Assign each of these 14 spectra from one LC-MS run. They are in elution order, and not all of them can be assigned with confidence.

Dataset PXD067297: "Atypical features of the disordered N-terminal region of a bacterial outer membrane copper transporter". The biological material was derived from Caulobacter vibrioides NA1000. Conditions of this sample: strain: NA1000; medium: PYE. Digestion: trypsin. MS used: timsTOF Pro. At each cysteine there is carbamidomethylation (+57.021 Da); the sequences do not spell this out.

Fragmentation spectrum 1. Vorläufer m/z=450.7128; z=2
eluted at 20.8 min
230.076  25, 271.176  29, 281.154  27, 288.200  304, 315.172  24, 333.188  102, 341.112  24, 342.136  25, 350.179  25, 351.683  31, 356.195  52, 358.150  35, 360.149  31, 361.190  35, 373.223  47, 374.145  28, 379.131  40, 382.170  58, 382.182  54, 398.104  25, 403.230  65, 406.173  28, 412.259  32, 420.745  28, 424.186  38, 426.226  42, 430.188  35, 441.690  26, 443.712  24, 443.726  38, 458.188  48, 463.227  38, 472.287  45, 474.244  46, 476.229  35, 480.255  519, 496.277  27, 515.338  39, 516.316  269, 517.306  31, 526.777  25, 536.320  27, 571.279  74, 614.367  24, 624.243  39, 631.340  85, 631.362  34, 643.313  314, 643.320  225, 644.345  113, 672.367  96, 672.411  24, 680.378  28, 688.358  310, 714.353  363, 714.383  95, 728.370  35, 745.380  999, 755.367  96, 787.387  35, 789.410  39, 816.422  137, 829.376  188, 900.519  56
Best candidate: ADAYFASR
ID confidence: almost certain, 99%
Could also be: -
Mods: none | Intensity explained: 25% | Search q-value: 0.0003
Annotated peaks:
333.188 y3
480.255 y4
643.320 y5
714.353 y6
829.376 y7
315.172 y3-18
463.227 y4-17

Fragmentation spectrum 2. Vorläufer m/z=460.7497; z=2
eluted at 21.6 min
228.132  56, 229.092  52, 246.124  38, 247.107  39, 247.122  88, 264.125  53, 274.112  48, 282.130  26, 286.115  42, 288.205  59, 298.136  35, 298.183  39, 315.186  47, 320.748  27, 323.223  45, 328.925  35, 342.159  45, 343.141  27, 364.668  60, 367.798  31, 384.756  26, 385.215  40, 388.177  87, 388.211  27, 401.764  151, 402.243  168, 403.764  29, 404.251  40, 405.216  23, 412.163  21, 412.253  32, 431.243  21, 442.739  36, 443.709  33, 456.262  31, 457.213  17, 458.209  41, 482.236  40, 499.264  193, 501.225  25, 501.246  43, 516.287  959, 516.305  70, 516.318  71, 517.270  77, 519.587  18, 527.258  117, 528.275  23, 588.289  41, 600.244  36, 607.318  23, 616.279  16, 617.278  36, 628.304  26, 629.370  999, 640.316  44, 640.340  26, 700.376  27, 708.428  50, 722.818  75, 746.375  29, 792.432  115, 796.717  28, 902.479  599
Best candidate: QYINNLR
ID confidence: almost certain, 99%
Could also be: -
Mods: none | Intensity explained: 51% | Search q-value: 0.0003
Annotated peaks:
288.205 y2
402.243 y3
516.287 y4
629.370 y5
315.186 y5(2+)
792.432 y6
405.216 b3
746.375 b6
385.215 y3-17
499.264 y4-17
388.211 y6-17(2+)
501.246 b4-18
616.279 b5-17
228.132 int IN
229.092 int NN

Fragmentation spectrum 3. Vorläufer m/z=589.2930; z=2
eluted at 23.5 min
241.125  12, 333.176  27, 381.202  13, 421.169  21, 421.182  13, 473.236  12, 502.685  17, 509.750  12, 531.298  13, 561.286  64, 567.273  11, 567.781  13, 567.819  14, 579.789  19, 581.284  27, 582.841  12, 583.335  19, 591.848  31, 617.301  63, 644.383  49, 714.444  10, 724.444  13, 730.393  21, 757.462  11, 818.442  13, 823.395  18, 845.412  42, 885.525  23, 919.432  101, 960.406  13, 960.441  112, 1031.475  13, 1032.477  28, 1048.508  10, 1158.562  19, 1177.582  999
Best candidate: TRPFDIDDAK
ID confidence: almost certain, 99%
Could also be: -
Mods: none | Intensity explained: 69% | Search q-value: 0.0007
Annotated peaks:
333.176 y3
561.286 y5
617.301 b5
845.412 b7
960.441 b8
1031.475 b9
1177.582 p

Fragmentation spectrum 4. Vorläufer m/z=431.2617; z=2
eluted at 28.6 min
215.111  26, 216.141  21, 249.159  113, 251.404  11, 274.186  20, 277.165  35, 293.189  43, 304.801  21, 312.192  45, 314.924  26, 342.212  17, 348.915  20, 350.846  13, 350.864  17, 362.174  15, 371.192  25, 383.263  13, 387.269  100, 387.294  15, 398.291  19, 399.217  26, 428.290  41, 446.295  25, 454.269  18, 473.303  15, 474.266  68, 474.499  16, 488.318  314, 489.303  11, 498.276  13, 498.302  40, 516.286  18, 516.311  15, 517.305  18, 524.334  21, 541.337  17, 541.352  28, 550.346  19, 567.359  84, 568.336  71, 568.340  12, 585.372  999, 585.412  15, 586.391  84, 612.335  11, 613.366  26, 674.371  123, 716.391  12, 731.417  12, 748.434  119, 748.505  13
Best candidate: IYPTLVR
ID confidence: almost certain, 99%
Could also be: -
Mods: none | Intensity explained: 63% | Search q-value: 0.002
Annotated peaks:
274.186 y2
387.269 y3
488.318 y4
585.372 y5
293.189 y5(2+)
748.434 y6
567.359 y5-18
568.340 y5-17
249.159 a2
312.192 int PTL

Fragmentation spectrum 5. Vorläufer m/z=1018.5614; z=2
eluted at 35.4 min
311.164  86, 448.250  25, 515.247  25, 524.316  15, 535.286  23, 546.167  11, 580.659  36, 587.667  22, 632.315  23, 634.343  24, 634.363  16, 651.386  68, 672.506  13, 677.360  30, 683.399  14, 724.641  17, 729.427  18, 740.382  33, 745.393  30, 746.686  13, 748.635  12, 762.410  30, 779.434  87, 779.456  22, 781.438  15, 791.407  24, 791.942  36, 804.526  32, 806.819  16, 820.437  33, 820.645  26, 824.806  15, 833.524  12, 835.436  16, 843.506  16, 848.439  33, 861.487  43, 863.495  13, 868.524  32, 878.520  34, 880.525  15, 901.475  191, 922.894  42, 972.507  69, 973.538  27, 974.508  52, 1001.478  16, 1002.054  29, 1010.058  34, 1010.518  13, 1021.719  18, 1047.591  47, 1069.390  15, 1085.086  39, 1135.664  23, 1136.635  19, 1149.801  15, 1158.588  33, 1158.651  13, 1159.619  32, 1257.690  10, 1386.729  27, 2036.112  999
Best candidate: LLNNPVQVSVAPQATTVER
ID confidence: highly likely, 90%
Could also be: -
Mods: none | Intensity explained: 60% | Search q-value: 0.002
Annotated peaks:
901.475 y8
972.507 y9
1257.690 y12
848.439 y16(2+)
651.386 b6
779.434 b7
878.520 b8
1135.664 b11
535.286 b5-17
634.363 b6-17
762.410 b7-17
861.487 b8-17
1047.591 b10-17
1010.058 p-17(2+)
2036.112 p

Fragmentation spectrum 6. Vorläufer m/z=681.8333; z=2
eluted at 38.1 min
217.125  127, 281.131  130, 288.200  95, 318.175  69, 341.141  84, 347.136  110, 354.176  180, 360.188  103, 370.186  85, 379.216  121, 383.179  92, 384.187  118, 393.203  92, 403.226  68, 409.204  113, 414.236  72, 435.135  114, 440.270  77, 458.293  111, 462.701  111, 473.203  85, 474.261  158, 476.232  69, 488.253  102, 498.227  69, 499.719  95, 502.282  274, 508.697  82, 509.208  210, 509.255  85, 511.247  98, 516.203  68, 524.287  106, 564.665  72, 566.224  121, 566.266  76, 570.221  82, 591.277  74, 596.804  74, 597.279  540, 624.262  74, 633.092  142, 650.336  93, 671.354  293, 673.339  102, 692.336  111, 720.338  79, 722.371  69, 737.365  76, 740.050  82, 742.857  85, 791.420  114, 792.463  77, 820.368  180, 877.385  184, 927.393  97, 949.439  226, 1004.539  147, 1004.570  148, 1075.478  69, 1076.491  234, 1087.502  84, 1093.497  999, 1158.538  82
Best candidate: GLVGSDYFAVHPT
ID confidence: more likely than not, 75%
Could also be: -
Annotated peaks:
354.176 y3
524.287 y5
671.354 y6
949.439 y8
1093.497 y10
414.236 b5
692.336 b7
1075.478 y10-18
511.247 b6-18

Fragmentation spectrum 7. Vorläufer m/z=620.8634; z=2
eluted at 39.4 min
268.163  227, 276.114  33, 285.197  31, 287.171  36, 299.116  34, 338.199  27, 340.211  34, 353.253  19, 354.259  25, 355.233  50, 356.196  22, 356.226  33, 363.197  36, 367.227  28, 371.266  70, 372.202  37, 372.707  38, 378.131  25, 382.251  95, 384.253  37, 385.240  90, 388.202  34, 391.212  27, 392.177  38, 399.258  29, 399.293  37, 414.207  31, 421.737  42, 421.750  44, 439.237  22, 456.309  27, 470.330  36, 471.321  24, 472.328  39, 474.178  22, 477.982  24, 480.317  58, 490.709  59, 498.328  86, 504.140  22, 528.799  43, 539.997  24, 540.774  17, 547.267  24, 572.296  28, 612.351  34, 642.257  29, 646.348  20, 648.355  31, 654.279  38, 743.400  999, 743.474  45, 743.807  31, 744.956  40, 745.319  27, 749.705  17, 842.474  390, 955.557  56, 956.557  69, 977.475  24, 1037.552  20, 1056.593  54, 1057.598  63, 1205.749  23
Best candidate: ALTIVPGVTVDR
ID confidence: highly likely, 85%
Could also be: -
Mods: none | Intensity explained: 60% | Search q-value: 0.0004
Annotated peaks:
646.348 y6
743.400 y7
372.202 y7(2+)
842.474 y8
421.737 y8(2+)
955.557 y9
1056.593 y10
528.799 y10(2+)
399.258 b4
498.328 b5
572.296 y5-17
363.197 y7-18(2+)
268.163 b3-18
480.317 b5-18
371.266 a4
470.330 a5
612.351 p-17(2+)
1057.598 y10 13C

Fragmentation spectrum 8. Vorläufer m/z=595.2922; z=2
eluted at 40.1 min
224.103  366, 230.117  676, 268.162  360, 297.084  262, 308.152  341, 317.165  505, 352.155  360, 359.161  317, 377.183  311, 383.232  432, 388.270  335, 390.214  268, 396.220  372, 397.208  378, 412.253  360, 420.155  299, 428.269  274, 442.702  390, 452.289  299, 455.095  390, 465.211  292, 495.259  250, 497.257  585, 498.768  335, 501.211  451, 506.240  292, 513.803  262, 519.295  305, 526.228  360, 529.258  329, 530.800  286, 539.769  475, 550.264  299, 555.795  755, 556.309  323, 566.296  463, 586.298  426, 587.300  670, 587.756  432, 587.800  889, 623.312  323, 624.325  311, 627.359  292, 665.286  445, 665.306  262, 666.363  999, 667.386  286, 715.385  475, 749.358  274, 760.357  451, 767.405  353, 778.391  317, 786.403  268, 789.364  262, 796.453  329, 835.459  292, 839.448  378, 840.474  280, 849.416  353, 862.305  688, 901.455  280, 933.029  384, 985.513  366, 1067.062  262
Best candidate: KNLYFTAFGE
ID confidence: more likely than not, 65%
Could also be: -
Annotated peaks:
352.155 y3
519.295 b4
666.363 b5
767.405 b6
985.513 b8
586.298 p-18(2+)

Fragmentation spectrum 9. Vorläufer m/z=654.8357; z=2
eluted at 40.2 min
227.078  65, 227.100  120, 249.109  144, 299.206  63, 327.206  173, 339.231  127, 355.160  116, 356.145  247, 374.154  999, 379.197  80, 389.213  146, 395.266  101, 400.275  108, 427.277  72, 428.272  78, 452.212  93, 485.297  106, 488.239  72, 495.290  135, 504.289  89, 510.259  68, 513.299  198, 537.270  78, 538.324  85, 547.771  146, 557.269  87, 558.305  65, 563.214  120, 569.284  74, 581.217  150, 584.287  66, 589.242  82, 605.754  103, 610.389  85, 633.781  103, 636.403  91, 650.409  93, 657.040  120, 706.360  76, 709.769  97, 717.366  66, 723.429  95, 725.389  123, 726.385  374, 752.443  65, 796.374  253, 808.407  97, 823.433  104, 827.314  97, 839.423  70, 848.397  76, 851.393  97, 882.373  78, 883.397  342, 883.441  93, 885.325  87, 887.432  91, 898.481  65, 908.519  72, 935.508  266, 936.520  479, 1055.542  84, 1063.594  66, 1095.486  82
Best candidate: VGIGVSPDPLPEE
ID confidence: highly likely, 85%
Could also be: -
Mods: none | Intensity explained: 34% | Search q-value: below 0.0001
Annotated peaks:
374.154 y3
584.287 y5
796.374 y7
883.397 y8
327.206 b4
513.299 b6
725.389 b8
935.508 b10
356.145 y3-18
495.290 b6-18
299.206 a4

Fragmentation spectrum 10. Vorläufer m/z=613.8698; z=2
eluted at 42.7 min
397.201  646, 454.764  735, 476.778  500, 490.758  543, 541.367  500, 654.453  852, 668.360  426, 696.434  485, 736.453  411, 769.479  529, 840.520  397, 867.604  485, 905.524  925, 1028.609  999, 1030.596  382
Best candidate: VVSTADLPALIK
ID confidence: highly likely, 90%
Could also be: -
Mods: none | Intensity explained: 42% | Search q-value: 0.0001
Annotated peaks:
541.367 y5
654.453 y6
769.479 y7
840.520 y8
1028.609 y10
668.360 b7-18

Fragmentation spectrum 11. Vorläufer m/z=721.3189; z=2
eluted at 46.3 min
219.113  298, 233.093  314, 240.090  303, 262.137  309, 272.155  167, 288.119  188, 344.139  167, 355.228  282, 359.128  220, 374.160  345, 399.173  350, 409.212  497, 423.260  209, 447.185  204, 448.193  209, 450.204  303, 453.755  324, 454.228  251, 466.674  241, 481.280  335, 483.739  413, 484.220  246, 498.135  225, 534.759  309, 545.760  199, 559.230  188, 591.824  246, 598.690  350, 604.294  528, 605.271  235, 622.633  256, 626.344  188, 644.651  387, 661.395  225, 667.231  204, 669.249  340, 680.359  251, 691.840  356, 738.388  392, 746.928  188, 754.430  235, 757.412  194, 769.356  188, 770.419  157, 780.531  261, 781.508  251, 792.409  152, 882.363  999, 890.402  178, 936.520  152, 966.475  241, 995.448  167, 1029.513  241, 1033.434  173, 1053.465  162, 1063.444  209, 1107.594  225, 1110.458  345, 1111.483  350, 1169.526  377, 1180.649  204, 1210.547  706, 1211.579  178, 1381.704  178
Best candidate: TMVDLDGWDFDK
ID confidence: almost certain, 99%
Could also be: -
Mods: none | Intensity explained: 18% | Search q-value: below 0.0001
Annotated peaks:
262.137 y2
409.212 y3
882.363 y7
995.448 y8
1110.458 y9
605.271 y10(2+)
233.093 b2
447.185 b4
1033.434 b9

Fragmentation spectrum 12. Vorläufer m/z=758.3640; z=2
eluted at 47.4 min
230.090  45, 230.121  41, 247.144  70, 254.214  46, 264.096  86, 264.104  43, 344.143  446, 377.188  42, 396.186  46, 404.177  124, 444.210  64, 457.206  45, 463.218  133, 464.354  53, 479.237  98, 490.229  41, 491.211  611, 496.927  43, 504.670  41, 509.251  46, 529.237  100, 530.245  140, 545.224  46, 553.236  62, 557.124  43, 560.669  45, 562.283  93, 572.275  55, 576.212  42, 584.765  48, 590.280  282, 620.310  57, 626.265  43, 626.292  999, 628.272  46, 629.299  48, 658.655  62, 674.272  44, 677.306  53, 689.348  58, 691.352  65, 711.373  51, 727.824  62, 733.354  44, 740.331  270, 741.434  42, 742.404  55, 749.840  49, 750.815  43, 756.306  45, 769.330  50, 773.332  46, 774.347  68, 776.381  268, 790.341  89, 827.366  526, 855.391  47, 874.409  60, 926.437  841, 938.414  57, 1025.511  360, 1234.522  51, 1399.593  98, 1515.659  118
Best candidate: DLDFVVSNPPFHE
ID confidence: almost certain, 99%
Could also be: -
Mods: none | Intensity explained: 67% | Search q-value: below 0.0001
Annotated peaks:
529.237 y4
626.292 y5
740.331 y6
827.366 y7
926.437 y8
1025.511 y9
344.143 b3
491.211 b4
590.280 b5
689.348 b6
776.381 b7
572.275 b5-18
463.218 a4
562.283 a5
749.840 p-17(2+)
247.144 int FV
396.186 int SNPP
479.237 int PPFH

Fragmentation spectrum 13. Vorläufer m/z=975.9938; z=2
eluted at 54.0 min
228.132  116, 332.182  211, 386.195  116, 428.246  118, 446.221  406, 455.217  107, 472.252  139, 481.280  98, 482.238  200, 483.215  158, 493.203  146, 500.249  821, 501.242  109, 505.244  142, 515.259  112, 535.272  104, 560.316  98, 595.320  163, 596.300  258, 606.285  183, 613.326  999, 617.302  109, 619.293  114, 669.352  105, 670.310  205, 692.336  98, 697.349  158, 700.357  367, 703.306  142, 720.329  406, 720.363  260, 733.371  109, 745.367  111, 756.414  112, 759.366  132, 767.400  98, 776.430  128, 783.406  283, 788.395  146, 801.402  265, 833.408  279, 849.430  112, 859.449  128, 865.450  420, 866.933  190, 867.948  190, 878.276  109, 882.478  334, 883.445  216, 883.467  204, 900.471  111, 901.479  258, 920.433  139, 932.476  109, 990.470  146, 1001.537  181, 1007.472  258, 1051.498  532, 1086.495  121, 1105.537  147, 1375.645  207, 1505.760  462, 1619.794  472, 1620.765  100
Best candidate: NASNLISTVTNNYINIAE
ID confidence: highly likely, 90%
Could also be: -
Mods: none | Intensity explained: 47% | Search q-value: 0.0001
Annotated peaks:
332.182 y3
446.221 y4
1051.498 y9
500.249 b5
613.326 b6
700.357 b7
801.402 b8
900.471 b9
1505.760 b14
1619.794 b15
482.238 b5-18
483.215 b5-17
595.320 b6-18
596.300 b6-17
883.445 b9-17
1375.645 b13-17
472.252 a5
228.132 int NL
428.246 int SNLI
493.203 int TNNY

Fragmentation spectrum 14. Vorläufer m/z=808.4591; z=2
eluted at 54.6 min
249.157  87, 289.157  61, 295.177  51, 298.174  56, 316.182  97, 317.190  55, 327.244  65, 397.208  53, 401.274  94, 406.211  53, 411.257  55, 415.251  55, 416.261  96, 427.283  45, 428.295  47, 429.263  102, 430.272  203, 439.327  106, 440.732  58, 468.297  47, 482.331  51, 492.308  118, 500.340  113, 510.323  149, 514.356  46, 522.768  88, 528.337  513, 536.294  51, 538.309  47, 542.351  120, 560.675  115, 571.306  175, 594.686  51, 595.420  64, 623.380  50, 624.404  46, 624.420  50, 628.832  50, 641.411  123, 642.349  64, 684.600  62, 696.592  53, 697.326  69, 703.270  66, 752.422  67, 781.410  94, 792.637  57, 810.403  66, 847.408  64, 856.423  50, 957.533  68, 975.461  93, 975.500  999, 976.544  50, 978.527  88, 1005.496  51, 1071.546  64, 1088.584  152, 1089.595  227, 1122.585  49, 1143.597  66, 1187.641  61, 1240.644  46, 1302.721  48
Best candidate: TTLLVLPGSANLFGGR
ID confidence: highly likely, 90%
Could also be: -
Mods: none | Intensity explained: 44% | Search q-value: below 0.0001
Annotated peaks:
289.157 y3
975.500 y10
1088.584 y11
1187.641 y12
316.182 b3
429.263 b4
528.337 b5
641.411 b6
1071.546 y11-17
642.349 y13-17(2+)
298.174 b3-18
411.257 b4-18
510.323 b5-18
401.274 a4
500.340 a5
427.283 int TLLV